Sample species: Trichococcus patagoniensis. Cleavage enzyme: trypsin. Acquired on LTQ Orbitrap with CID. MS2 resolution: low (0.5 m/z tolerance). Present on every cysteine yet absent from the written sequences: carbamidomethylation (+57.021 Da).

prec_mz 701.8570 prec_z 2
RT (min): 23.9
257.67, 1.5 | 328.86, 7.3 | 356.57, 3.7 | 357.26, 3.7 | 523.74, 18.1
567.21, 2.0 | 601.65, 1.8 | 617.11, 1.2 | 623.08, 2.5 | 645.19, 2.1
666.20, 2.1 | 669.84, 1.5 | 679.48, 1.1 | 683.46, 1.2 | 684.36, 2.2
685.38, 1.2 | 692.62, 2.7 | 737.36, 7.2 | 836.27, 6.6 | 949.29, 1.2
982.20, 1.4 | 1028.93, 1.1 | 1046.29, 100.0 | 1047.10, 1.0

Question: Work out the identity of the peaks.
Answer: [(357.26, "b4"), (523.74, "y9++"), (567.21, "b6"), (623.08, "y5"), (645.19, "y12++"), (666.20, "b7"), (692.62, "precursor-H2O++"), (737.36, "y6"), (836.27, "y7"), (1046.29, "y9"), (1047.10, "y9 iso1")]

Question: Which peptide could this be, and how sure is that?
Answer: ISGVPIVNDM[+15.9949]GER
Reliability: 99%

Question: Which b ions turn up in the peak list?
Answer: b4, b6 and b7.